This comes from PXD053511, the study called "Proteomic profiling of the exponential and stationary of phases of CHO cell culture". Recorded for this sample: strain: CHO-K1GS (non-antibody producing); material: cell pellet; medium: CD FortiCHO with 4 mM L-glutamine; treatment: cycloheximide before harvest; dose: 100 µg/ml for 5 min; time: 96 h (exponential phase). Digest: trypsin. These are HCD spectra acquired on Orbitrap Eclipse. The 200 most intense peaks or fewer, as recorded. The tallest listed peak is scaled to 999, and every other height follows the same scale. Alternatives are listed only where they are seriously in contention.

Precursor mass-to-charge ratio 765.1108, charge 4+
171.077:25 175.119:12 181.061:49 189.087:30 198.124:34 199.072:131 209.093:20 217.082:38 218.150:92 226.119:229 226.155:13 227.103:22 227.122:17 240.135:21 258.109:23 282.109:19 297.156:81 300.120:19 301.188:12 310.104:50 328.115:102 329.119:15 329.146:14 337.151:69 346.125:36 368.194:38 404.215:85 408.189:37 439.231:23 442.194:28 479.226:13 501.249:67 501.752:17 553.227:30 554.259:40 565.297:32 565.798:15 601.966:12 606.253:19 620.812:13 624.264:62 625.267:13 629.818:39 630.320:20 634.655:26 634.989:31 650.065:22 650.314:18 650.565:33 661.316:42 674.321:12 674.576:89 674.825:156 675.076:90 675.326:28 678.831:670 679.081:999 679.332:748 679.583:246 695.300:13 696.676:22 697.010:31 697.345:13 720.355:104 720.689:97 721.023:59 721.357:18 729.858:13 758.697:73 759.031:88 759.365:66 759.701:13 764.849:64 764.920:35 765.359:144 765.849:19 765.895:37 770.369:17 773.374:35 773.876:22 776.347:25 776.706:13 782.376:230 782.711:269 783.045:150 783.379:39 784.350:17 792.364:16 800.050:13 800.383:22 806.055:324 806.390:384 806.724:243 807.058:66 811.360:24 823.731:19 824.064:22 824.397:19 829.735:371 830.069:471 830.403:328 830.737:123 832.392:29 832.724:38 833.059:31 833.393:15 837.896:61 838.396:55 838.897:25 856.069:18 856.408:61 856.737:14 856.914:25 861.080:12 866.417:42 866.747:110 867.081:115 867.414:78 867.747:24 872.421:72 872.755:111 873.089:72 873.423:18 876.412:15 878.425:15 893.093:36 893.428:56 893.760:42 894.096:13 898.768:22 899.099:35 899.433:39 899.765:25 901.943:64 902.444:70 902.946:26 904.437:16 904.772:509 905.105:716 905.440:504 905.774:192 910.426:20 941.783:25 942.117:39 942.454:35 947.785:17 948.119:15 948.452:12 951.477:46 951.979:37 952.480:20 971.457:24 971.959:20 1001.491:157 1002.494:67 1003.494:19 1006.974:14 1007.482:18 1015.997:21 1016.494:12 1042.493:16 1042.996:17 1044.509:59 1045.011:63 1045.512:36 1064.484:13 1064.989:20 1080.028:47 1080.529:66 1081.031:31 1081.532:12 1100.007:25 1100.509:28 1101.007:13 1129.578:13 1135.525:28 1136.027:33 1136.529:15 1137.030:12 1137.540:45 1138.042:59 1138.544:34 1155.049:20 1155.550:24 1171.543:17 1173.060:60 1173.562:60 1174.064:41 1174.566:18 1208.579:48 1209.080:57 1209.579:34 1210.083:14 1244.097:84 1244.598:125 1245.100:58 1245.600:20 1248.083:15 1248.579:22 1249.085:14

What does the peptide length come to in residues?
Peptide length = 30 residues.

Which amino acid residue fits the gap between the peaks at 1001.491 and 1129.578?
Measured gap 128.087 versus residue mass 128.095: a match to lysine (K).

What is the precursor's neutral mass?
Taking the proton mass 1.00728 off the m/z and then multiplying by 4 gives 3056.414 Da.

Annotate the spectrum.
189.087 = a2, 198.124 = PQ-CO internal, 199.072 = b2-H2O, 209.093 = EP-H2O internal, 217.082 = b2, 218.150 = y2, 226.119 = PQ internal, 226.155 = KP internal, 227.103 = EP internal, 227.122 = PQ internal M+1, 258.109 = AAD internal, 297.156 = PQA internal, 328.115 = b3-H2O, 329.119 = b3-H2O M+1, 329.146 = AAAD internal, 346.125 = b3, 368.194 = PQAA internal, 404.215 = y4, 439.231 = PQAAA internal, 442.194 = SEPQ internal, 501.249 = y10++, 501.752 = y10++ M+1, 553.227 = b5-H2O, 554.259 = PQAAAD internal, 565.297 = y11++, 565.798 = y11++ M+1, 620.812 = y12-H2O++, 624.264 = b6-H2O, 625.267 = b6-H2O M+1, 629.818 = y12++, 630.320 = y12++ M+1, 634.655 = y18+++, 634.989 = y18+++ M+1, 661.316 = y7, 678.831 = y27++++, 679.081 = y27++++ M+1, 679.332 = y27++++ M+2, 679.583 = y27++++ M+3, 695.300 = b7-H2O, 696.676 = y20+++, 697.010 = y20+++ M+1, 697.345 = y20+++ M+2, 720.355 = y21+++, 720.689 = y21+++ M+1, 721.023 = y21+++ M+2, 721.357 = y21+++ M+3, 729.858 = y14++, 758.697 = y22+++, 759.031 = y22+++ M+1, 759.365 = y22+++ M+2, 759.701 = y22+++ M+3, 773.374 = y15++, 773.876 = y15++ M+1, 776.347 = y8, 782.376 = y23+++, 782.711 = y23+++ M+1, 783.045 = y23+++ M+2, 783.379 = y23+++ M+3, 784.350 = b8, 806.055 = y24+++, 806.390 = y24+++ M+1, 806.724 = y24+++ M+2, 807.058 = y24+++ M+3, 829.735 = y25+++, 830.069 = y25+++ M+1, 830.403 = y25+++ M+2, 830.737 = y25+++ M+3, 837.896 = y16++, 838.396 = y16++ M+1, 838.897 = y16++ M+2, 872.421 = y26+++, 872.755 = y26+++ M+1, 873.089 = y26+++ M+2, 873.423 = y26+++ M+3, 901.943 = y17++, 902.444 = y17++ M+1, 902.946 = y17++ M+2, 904.437 = y9, 904.772 = y27+++, 905.105 = y27+++ M+1, 905.440 = y27+++ M+2, 905.774 = y27+++ M+3, 947.785 = y28+++, 948.119 = y28+++ M+1, 948.452 = y28+++ M+2, 951.477 = y18++, 951.979 = y18++ M+1, 952.480 = y18++ M+2, 1001.491 = y10, 1002.494 = y10 M+1, 1003.494 = y10 M+2, 1015.997 = y19++, 1016.494 = y19++ M+1, 1044.509 = y20++, 1045.011 = y20++ M+1, 1045.512 = y20++ M+2, 1080.028 = y21++, 1080.529 = y21++ M+1, 1081.031 = y21++ M+2, 1081.532 = y21++ M+3, 1129.578 = y11, 1137.540 = y22++, 1138.042 = y22++ M+1, 1138.544 = y22++ M+2, 1173.060 = y23++, 1173.562 = y23++ M+1, 1174.064 = y23++ M+2, 1174.566 = y23++ M+3, 1208.579 = y24++, 1209.080 = y24++ M+1, 1209.579 = y24++ M+2, 1210.083 = y24++ M+3, 1244.097 = y25++, 1244.598 = y25++ M+1, 1245.100 = y25++ M+2, 1245.600 = y25++ M+3

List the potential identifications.
ESEPQAAADAGEVKESAEEKPKDAADGEAK [99%]